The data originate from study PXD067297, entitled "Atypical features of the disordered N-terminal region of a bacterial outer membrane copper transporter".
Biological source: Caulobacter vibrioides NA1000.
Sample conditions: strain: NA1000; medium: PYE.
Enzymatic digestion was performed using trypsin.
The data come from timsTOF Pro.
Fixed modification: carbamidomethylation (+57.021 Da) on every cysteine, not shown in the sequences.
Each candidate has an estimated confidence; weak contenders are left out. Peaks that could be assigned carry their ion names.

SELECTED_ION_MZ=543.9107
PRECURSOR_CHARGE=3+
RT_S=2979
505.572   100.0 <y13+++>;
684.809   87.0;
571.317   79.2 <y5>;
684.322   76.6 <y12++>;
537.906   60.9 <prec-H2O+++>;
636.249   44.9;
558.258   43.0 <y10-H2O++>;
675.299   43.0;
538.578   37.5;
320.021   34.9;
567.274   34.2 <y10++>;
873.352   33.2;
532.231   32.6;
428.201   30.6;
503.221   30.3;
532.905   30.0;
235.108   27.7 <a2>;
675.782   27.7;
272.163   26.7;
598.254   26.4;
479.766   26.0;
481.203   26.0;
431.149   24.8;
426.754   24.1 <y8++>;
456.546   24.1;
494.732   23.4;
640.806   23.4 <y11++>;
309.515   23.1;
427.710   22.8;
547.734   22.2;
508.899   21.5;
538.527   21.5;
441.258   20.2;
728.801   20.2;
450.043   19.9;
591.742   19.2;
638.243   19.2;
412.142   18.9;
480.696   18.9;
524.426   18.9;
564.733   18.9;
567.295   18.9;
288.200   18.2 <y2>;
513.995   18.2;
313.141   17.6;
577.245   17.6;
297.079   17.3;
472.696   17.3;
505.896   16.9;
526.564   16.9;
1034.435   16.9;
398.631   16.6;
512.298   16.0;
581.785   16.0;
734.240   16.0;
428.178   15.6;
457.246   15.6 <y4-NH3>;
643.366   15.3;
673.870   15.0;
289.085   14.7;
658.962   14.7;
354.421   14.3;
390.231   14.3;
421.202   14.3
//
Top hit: DFSFENPLAPDALR + a calcium ion in place of two protons (+37.947 Da) (site open) (prob. 40%)
Precursor neutral mass: 1628.710 Da